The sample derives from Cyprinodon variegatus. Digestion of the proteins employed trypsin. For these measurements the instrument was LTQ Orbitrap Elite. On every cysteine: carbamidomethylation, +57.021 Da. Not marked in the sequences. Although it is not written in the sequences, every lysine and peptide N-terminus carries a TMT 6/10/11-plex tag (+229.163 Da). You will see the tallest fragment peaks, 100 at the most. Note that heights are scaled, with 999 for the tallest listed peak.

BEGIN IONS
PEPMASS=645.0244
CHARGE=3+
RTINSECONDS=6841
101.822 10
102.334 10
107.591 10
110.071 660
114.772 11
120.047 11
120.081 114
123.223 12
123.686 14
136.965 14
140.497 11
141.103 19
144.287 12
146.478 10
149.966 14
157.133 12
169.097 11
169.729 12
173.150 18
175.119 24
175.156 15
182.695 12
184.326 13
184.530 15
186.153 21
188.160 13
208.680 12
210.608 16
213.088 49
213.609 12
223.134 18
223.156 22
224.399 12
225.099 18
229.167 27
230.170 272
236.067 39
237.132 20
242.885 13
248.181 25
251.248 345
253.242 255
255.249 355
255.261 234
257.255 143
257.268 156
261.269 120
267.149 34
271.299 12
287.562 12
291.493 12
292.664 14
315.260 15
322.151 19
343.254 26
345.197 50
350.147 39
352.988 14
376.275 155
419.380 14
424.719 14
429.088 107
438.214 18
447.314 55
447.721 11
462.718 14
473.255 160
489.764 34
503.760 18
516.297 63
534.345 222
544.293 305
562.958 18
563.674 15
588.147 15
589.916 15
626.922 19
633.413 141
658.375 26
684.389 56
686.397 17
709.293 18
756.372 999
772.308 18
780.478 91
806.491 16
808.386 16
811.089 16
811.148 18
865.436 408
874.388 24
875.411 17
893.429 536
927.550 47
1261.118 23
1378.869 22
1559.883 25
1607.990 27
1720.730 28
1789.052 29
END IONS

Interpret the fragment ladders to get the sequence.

The precursor at m/z 645.0244 with charge 3+ has a neutral mass of 1932.051 Da.

y ladder as read from the C-terminus, with water plus a proton (19.018) as the base:
y1 376.275: +357.257 = K(+229.16)
y2 447.314: +71.039 = A
y3 534.345: +87.031 = S
y4 633.413: +99.068 = V
y5 780.478: +147.065 = F
y6 927.550: +147.072 = F
Between the last y ion and the whole peptide (MH+): 1005.51 = an unresolved gap

b ladder as read from the N-terminus, with a proton (1.007) as the base:
b1 345.197: +344.190 = D with the terminal +229.16
b2 473.255: +128.058 = Q
b3 544.293: +71.038 = A
b5 756.372: +212.079 = a mass that would fit D + P
b6 893.429: +137.057 = H

Given the precursor mass, the b ion at 893.429 and the y ion at 927.550 break bonds that are 113.09 apart: L/I

Partial sequence: DQA[gap 212.079]HLFFVSAK. L stands for leucine or isoleucine, which have the same mass.

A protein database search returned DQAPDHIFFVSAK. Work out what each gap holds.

212.079 Da is PD, whose residues add up to 212.080.
Its calculated mass is 1932.051 Da, and the precursor gives 1932.051.

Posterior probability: 0.99
Peak annotations:
- 756.372: b5
- 110.071: H immonium
- 893.429: b6
- 865.436: a6
- 544.293: b3
- 230.170: cleaved tag
- 534.345: y3
- 473.255: b2
- 376.275: y1
- 633.413: y4
- 120.081: F immonium
- 780.478: y5
- 516.297: a3
- 447.314: y2
- 345.197: b1
- 213.088: internal PD
- 927.550: y6
- 350.147: internal PDH
- 141.103: internal AP-CO
- 503.760: b7++
- 438.214: b6-H2O++
- 169.097: internal AP